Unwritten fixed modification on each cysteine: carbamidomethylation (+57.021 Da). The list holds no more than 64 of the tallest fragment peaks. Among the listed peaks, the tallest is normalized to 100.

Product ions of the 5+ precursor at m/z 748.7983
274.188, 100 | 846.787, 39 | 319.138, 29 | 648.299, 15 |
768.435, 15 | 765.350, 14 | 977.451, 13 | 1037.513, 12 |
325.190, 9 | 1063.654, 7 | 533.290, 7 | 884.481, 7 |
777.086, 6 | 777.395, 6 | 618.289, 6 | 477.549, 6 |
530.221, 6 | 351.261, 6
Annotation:
| m/z | ion |
|---|---|
| 274.188 | y2 +VR |
| 648.299 | y6 |
| 884.481 | y25+++ |
| 319.138 | b3 +FGN |
| 618.289 | b6 +IDA |
| 765.350 | b7 +F |
| 846.787 | b24+++ |
| 530.221 | b5-NH3 |
| 325.190 | int PNL |
Best hit: FGNIDAFPNLLGGGLAVKEEREPLVDVIKGSDDVR (prob. 0.60)

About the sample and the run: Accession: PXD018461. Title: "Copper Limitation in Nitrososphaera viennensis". The biological material was derived from Nitrososphaera viennensis EN76. Sample conditions: strain: EN76; material: cells; treatment: copper limitation (TETA chelator); time: 13 days; extract: TRIzol protein extract. The digest was prepared with trypsin. Mass spectrometer used: Q Exactive Plus. Peaks come from MaxQuant's processed lists, in which most multiply charged fragments are given as 1+.